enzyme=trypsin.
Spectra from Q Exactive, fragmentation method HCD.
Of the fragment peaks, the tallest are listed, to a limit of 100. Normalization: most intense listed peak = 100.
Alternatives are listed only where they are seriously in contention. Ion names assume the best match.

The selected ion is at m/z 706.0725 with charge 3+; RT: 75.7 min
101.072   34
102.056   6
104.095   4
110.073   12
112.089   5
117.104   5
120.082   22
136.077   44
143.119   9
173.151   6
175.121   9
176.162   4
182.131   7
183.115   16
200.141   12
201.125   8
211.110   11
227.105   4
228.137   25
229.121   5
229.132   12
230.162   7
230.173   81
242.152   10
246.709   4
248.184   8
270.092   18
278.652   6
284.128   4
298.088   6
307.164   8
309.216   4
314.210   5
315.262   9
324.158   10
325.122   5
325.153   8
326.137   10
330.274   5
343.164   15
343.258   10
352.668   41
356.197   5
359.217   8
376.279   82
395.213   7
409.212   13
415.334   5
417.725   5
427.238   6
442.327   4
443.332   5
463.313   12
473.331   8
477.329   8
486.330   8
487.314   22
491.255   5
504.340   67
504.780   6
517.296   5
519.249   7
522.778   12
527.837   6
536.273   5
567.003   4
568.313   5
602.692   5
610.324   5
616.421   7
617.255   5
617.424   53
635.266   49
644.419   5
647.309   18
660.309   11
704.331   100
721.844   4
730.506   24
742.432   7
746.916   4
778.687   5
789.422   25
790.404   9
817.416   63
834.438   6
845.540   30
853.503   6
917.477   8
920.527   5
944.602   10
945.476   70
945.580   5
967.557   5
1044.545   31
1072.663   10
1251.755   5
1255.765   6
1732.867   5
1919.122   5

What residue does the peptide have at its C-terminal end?
The residue is lysine (K).

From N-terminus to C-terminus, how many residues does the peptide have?
Its length is 14 residues.

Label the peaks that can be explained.
376.28 y1, 504.34 y2, 617.42 y3, 309.22 y3++, 730.51 y4, 845.54 y5, 944.60 y6, 1072.66 y7, 359.22 b1, 519.25 b2, 647.31 b3, 704.33 b4, 817.42 b5, 945.48 b6, 1044.55 b7, 486.33 y2-H2O, 487.31 y2-NH3, 527.84 y7-H2O++, 491.26 a2, 789.42 a5, 917.48 a6, 200.14 internal-QV-CO, 201.13 internal-DL-CO, 228.14 internal-QV, 229.12 internal-DL, 242.15 internal-LQ, 343.16 internal-QVD, 356.20 internal-QVQ, 101.07 imm. Q, 102.06 imm. E, 230.17 whole tag

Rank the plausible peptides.
(+229.16)-EC(+57.02)QGLQVQVDLLQK(+229.16)
Reliability: 0.99